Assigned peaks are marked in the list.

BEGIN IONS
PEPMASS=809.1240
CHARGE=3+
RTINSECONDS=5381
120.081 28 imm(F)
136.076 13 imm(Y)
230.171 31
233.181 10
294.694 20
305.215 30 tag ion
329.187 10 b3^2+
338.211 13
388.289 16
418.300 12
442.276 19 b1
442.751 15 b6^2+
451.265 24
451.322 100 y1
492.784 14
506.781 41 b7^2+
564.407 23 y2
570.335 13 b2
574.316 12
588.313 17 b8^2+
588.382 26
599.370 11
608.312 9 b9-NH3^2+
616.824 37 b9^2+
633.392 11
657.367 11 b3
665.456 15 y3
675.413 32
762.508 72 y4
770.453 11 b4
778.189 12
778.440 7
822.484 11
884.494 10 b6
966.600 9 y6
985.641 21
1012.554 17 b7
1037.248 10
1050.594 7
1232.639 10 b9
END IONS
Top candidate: [TMTpro]-HQSLGGQYGVQGFPTIK[TMTpro] - confident
Formula: C98[13C]14H175N25[15N]4O30
Calculated monoisotopic mass: 2424.3411 Da
Precursor mass error: +3.7 ppm
Cleavages seen: 13 of 16
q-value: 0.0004
Protein: Protein disulfide-isomerase A6 (Pdia6, Q922R8)
Protein positions: 86-102

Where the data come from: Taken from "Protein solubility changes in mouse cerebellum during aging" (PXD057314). The biological material was derived from Mus musculus. The sample: run type: fraction series; material: cerebellum; fraction: 20. Proteolysis: trypsin. Spectra were recorded on Orbitrap Exploris 480 using HCD fragmentation.